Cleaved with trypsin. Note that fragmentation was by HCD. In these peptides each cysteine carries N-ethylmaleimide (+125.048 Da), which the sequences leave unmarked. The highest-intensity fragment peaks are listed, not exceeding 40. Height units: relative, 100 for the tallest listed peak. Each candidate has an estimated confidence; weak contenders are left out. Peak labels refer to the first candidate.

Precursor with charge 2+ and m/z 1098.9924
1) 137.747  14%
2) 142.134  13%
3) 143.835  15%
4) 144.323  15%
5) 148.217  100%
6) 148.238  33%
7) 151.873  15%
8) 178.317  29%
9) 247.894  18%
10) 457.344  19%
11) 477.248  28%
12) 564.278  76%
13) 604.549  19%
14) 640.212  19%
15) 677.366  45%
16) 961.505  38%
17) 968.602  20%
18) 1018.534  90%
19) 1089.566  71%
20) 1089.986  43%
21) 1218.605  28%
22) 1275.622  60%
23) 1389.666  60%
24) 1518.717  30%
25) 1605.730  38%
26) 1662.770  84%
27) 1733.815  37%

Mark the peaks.
477.248 y4+ | 564.278 y5+ | 677.366 y6+ | 961.505 y10+ | 1018.534 y11+ | 1089.566 y12+ | 1218.605 y13+ | 1275.622 y14+ | 1389.666 y15+ | 1518.717 y16+ | 1605.730 y17+ | 1662.770 y18+ | 1733.815 y19+ | 1089.986 parent-H2O++

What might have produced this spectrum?
TGSSMAGSENGEAGGGGLLSGSWK 99%

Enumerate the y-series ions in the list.
y4, y5, y6, y10, y11, y12, y13, y14, y15, y16, y17, y18 and y19.